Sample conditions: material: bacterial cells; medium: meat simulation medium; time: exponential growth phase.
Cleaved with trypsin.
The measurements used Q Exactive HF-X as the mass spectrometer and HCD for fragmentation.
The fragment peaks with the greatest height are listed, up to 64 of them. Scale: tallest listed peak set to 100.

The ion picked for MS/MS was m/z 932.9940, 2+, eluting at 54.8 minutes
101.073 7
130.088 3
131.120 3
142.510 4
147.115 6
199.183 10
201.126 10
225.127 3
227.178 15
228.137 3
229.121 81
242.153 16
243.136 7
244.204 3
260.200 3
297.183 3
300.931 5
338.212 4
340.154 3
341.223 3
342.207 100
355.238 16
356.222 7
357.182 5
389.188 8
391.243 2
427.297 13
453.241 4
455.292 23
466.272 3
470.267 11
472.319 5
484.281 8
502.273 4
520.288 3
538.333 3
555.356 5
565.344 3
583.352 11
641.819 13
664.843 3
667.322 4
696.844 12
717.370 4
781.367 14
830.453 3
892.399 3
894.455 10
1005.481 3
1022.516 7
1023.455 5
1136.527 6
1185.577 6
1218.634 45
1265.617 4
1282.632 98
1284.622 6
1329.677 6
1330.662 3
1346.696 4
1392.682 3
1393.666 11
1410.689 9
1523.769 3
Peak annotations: 147.12: y1 +K | 260.20: y2 +I | 391.24: y3 +M | 520.29: y4 +E | 667.32: y5 +M(ox) | 781.37: y6 +N | 894.46: y7 +I | 1022.52: y8 +Q | 1185.58: y9 +Y | 1282.63: y10 +P | 641.82: y10++ | 1410.69: y11 +Q | 1523.77: y12 +L | 229.12: b2 +VE | 342.21: b3 +L | 455.29: b4 +L | 583.35: b5 +Q | 130.09: y1-NH3 | 502.27: y4-H2O | 717.37: y6-CH4SO | 830.45: y7-CH4SO | 1005.48: y8-NH3 | 1218.63: y10-CH4SO | 1265.62: y10-NH3 | 1346.70: y11-CH4SO | 1392.68: y11-H2O | 1393.67: y11-NH3 | 696.84: y11-H2O++ | 565.34: b5-H2O | 201.13: a2 | 427.30: a4 | 555.36: a5 | 199.18: int(LL-CO) | 225.13: int(EL-H2O) | 227.18: int(LL) | 228.14: int(IN) | 242.15: int(LQ) | 243.14: int(EL) | 338.21: int(ELL-H2O) | 355.24: int(LLQ) | 356.22: int(ELL) | 389.19: int(QPY) | 484.28: int(ELLQ) | 101.07: Q immonium
Best candidate: VELLQPYQINM(ox)EMIK [almost certain, 99%]
Modified residues: oxidation on M11
Formula: C83H137N19O25S2
Theoretical neutral mass: 1863.9474 Da
Precursor mass error: +13.9 ppm
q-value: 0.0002
Protein: Ornithine carbamoyltransferase (argF, A0AAW9K323)
Residues: 247-261
Organism: Carnobacterium maltaromaticum
Neutral mass: 1863.973 Da
Stretches of unproven order: V1-E2